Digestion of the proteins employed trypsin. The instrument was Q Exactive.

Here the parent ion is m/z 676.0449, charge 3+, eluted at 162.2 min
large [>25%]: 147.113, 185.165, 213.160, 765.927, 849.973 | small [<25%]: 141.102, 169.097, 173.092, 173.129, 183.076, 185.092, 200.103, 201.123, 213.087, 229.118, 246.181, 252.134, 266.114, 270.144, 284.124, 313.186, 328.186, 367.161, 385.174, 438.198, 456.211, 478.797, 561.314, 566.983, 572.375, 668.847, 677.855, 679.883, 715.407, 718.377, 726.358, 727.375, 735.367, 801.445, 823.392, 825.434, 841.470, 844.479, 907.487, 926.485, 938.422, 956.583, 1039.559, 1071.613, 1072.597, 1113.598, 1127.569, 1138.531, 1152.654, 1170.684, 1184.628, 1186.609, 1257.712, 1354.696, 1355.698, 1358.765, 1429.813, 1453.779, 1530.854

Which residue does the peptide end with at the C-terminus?
Residue: lysine (K).

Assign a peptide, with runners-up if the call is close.
1. VIDPATATSVDLRDINVVK [99%]

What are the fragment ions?
185.165 is a2 | 849.973 is y16++ | 213.160 is b2 | 147.113 is y1 | 765.927 is y14++ | 907.487 is y17++ | 801.445 is y15++ | 246.181 is y2 | 956.583 is y8 | 478.797 is y8++ | 141.102 is int(PA-CO) | 1358.765 is y12 | 1257.712 is y11 | 313.186 is int(NVV) | 169.097 is int(PA) | 213.087 is int(DP) | 715.407 is y13++ | 328.186 is b3 | 185.092 is int(DP-CO) | 284.124 is int(DPA) | 679.883 is y12++ | 270.144 is int(PAT) | 385.174 is int(DPAT) | 566.983 is y16+++ | 252.134 is int(PAT-H2O) | 1071.613 is y9 | 1530.854 is y14 | 173.129 is y3++ | 201.123 is int(ID-CO) | 229.118 is int(ID) | 1170.684 is y10 | 173.092 is int(AT) | 572.375 is y5